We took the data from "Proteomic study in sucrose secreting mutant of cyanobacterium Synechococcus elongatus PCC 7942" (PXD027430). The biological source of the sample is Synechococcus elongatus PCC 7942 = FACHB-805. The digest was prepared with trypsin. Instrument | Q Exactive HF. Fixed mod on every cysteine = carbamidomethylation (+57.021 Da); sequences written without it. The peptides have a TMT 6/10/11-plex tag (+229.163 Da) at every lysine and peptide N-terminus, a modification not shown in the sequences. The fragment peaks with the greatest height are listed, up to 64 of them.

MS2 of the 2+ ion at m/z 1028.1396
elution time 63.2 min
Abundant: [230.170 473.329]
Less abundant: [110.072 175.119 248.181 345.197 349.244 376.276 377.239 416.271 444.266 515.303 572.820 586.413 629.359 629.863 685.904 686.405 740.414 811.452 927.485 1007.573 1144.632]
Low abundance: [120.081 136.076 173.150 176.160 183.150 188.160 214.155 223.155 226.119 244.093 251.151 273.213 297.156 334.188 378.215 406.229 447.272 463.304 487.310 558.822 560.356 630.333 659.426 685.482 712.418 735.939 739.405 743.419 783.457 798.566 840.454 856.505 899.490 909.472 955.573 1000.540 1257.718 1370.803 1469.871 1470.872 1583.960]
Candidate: DVAPQAPVHILVIPK
Match probability: 0.99
Chemical formula: C91[13C]8H165N21[15N]2O23
Intensity explained: 77%
Cleavages seen: 12 of 14
Stretches of unproven order: P4-Q5, P7-V8
Peak annotations: 473.329 (y2+); 230.170 (tag ion); 515.303 (b3+); 572.820 (b9++); 110.072 (H immonium); 811.452 (b6+); 444.266 (b2+); 345.197 (b1+); 376.276 (y1+); 740.414 (b5+); 686.405 (b11++ isotope); 586.413 (y3+); 629.863 (b10++ isotope); 1007.573 (b8+); 685.904 (b11++); 1144.632 (b9+); 416.271 (a2+); 629.359 (b10++); 334.188 (PVH internal); 447.272 (PVHI internal); 798.566 (y5+); 659.426 (PVHILV internal); 560.356 (PVHIL internal); 297.156 (APQ internal); 463.304 (VHIL internal); 685.482 (y4+); 226.119 (PQ internal); 1470.872 (b12+ isotope); 1370.803 (b11+); 783.457 (a6+); 251.151 (HI internal); 487.310 (a3+); 1469.871 (b12+); 712.418 (a5+); 1257.718 (b10+); 630.333 (PQAPVH internal); 223.155 (HI-CO internal)